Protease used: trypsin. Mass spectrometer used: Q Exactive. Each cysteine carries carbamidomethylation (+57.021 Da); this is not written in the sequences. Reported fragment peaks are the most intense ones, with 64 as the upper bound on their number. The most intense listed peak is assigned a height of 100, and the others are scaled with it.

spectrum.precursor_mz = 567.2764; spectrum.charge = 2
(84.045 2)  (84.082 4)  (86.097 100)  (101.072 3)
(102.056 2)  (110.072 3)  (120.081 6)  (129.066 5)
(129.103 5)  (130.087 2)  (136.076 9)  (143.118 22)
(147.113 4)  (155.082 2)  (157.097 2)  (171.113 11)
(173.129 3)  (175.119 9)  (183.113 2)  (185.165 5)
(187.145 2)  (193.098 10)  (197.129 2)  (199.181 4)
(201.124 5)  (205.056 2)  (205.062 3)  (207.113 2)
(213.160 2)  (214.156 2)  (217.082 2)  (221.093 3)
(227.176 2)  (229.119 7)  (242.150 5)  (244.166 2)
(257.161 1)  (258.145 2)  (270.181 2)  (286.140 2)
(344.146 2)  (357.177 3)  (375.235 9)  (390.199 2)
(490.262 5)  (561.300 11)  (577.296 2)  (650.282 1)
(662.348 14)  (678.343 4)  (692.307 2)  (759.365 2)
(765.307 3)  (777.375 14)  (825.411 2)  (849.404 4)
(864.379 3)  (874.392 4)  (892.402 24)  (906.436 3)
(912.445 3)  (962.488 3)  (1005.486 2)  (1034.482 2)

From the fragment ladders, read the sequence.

Since the precursor at m/z 567.2764 has charge 2+, its neutral mass is 1132.538 Da.

Series: y; read from: C-terminus; start: water plus a proton (19.018):
y1 175.119: +156.101 = R
y3 375.235: +200.116 = a gap (could be L/I + S, or T + V, in either order)
y4 490.262: +115.027 = D
y5 561.300: +71.038 = A
y6 662.348: +101.048 = T
y7 777.375: +115.027 = D
y8 892.402: +115.027 = D
y9 1005.486: +113.084 = L/I
What remains between the final y ion and the whole peptide (MH+)? 128.06 = a gap (could be Q, or A + G, in either order)

For the b series, read from the N-terminus and start from a proton (1.007):
b? 129.066: +128.059 = a gap (could be Q, or A + G, in either order)
b? 242.150: +113.084 = L/I
b? 357.177: +115.027 = D

That gives (128.059 Da)LDDTAD(200.116 Da)R; these steps do not settle the rest. Leu and Ile weigh the same, so both are written L.

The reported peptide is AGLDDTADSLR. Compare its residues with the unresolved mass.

128.059 = AG (calculated 128.059)
200.116 = SL (calculated 200.116)
Whole peptide: calculated 1132.536 Da, measured 1132.538.

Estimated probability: 99%
Fragment annotation:
  175.12 y1 +R
  375.24 y3 +SL
  490.26 y4 +D
  561.30 y5 +A
  662.35 y6 +T
  777.38 y7 +D
  892.40 y8 +D
  1005.49 y9 +L
  129.07 b2 +AG
  242.15 b3 +L
  357.18 b4 +D
  759.37 y7-18
  874.39 y8-18
  101.07 a2
  214.16 a3
  143.12 internal GL-28
  171.11 internal GL
  173.13 internal SL-28
  183.11 internal SL-18
  201.12 internal SL
  217.08 internal DT
  229.12 internal LD
  286.14 internal GLD
  344.15 internal LDD
  86.10 imm L/I